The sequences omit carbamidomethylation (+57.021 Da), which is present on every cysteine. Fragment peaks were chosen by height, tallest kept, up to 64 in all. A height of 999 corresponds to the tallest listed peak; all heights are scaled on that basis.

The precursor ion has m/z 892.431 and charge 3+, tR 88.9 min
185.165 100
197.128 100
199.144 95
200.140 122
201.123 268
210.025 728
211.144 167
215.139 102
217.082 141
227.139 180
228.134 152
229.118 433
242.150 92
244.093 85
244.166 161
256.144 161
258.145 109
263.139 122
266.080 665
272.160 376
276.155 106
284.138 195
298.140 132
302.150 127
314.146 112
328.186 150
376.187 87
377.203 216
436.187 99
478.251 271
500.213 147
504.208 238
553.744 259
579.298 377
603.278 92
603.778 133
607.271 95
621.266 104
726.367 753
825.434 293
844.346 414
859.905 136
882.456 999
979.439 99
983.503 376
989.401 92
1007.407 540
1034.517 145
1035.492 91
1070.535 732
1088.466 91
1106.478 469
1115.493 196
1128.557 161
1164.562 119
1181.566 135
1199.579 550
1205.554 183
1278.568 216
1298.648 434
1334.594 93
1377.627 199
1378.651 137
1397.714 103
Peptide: SAIPWSESGAEYVVESTGVFTTTEK
ID confidence: confident, 99%
Could also be: nothing close
Calculated mass: 2674.2650 Da
Bonds covered: 14 of 24
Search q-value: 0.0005
From protein: Glyceraldehyde-3-phosphate dehydrogenase (PLOB_00039799, A0ABN8N263)
Location: 132-156
Taxon: Porites lobata
Precursor neutral mass: 2674.271 Da
Specificity: one end was not made by the enzyme
Order not fixed by the main ion series: S1-I3, P4-E11, E24-K25
Labelled peaks: 882.46 -> y8, 726.37 -> y6, 1070.54 -> y10, 1199.58 -> y11, 1298.65 -> y12, 229.12 -> VE internal, 579.30 -> y5, 272.16 -> b3, 983.50 -> y9, 825.43 -> y7, 478.25 -> y4, 201.12 -> VE-CO internal, 1278.57 -> b12, 377.20 -> y3, 1377.63 -> b13, 1115.49 -> b11, 284.14 -> PW internal, 211.14 -> IP internal, 256.14 -> PW-CO internal, 244.17 -> a3, 328.19 -> VVE internal, 500.21 -> PWSE internal, 217.08 -> SE internal, 1181.57 -> y11-H2O, 263.14 -> YV internal, 258.15 -> y2-H2O, 276.16 -> y2, 1397.71 -> y13, 199.14 -> VV internal

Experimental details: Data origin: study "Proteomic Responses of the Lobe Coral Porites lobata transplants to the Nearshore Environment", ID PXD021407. Species sampled: Porites lobata. The sample: material: coral fragment; extract: host S9 post-mitochondrial protein fraction, tryptic digest. Digestion protease: trypsin. Spectra were recorded on Q Exactive using HCD fragmentation.